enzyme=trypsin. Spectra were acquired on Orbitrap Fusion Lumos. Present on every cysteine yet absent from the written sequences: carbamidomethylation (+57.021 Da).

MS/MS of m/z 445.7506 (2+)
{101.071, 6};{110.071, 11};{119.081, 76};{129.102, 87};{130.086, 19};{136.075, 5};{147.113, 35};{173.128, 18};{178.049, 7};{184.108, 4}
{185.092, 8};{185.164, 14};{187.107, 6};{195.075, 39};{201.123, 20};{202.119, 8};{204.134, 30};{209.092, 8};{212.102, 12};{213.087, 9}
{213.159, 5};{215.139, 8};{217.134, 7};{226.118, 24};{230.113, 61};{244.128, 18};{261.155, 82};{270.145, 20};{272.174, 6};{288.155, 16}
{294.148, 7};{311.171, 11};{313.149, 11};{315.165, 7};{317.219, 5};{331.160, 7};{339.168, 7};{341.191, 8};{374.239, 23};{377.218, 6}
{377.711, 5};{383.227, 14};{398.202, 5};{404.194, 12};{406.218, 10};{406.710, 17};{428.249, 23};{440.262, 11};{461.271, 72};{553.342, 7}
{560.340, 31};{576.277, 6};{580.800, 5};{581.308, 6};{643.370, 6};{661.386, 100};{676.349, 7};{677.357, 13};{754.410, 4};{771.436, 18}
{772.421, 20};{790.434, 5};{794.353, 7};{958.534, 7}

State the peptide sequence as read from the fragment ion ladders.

Taking the precursor at m/z 445.7506 with its charge of 2+, we get a neutral mass of 889.487 Da.

y series, read from the C-terminus, beginning at water plus a proton (19.018):
y1 147.113: +128.095 = K
y2 261.155: +114.042 = N
y3 374.239: +113.084 = L/I
y4 461.271: +87.032 = S
y5 560.340: +99.069 = V
y6 661.386: +101.046 = T
Intact peptide (MH+) less the final y ion: 229.11 = perhaps Q + T (order unknown)

b series, N-terminal residue first, counted from a proton (1.007):
b2 230.113: +229.106 = perhaps Q + T (order unknown)
b3 331.160: +101.047 = T

Combined: [229.106 Da]TVSLNK. These steps give only the mass of each gap. L = Leu or Ile.

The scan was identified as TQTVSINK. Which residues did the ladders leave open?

229.106 = TQ (calculated 229.106)
Its calculated mass is 889.487 Da, and the precursor gives 889.487.

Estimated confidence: near certain
Fragment assignments: 101.07 [Imm-Q], 129.10 [y1-H2O+], 130.09 [y1-NH3+], 147.11 [y1+], 173.13 [internal TV-CO], 187.11 [internal VS], 201.12 [internal TV], 202.12 [a2+], 212.10 [b2-H2O+], 213.09 [b2-NH3+], 230.11 [b2+], 244.13 [y2-NH3+], 261.16 [y2+], 270.15 [internal TVS-H2O], 288.16 [internal TVS], 313.15 [b3-H2O+], 315.17 [internal SIN], 331.16 [b3+], 374.24 [y3+], 461.27 [y4+], 560.34 [y5+], 643.37 [y6-H2O+], 661.39 [y6+], 771.44 [y7-H2O+], 772.42 [y7-NH3+]